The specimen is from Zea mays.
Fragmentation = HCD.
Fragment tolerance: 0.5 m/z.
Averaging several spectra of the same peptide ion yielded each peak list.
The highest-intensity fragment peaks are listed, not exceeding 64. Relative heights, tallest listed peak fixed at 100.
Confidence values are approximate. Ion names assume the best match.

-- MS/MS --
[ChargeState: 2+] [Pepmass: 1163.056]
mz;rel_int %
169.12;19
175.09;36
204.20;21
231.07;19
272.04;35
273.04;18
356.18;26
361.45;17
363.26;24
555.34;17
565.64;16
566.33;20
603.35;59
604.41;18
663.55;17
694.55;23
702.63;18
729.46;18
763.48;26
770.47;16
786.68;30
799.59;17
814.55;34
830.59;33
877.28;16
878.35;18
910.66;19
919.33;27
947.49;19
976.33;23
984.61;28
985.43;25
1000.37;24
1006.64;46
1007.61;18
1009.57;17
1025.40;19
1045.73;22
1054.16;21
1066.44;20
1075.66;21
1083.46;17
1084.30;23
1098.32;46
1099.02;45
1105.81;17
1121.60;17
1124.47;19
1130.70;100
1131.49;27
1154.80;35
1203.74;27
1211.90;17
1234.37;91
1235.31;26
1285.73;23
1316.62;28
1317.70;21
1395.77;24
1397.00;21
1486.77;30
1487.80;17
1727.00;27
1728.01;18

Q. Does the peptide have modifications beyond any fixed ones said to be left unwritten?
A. Yes. What should be reported: carbamidomethylation on C6.

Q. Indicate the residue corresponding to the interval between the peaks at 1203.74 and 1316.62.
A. The distance between the peaks is 112.88, which fits the residue mass of leucine or isoleucine (L/I), 113.08.

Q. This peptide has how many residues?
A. The peptide has 21 residues.

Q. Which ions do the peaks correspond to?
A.
m/z 175.09: y1
m/z 947.49: b17²⁺
m/z 984.61: y18²⁺
m/z 1009.57: b9
m/z 1045.73: y9
m/z 1105.81: y20²⁺
m/z 1203.74: y11
m/z 1316.62: y12
m/z 1317.70: y12 isotope
m/z 1486.77: y14
m/z 1487.80: y14 isotope

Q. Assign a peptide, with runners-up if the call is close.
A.
  DNKPSC(cam)HAVITGQWTPTAADR [0.99]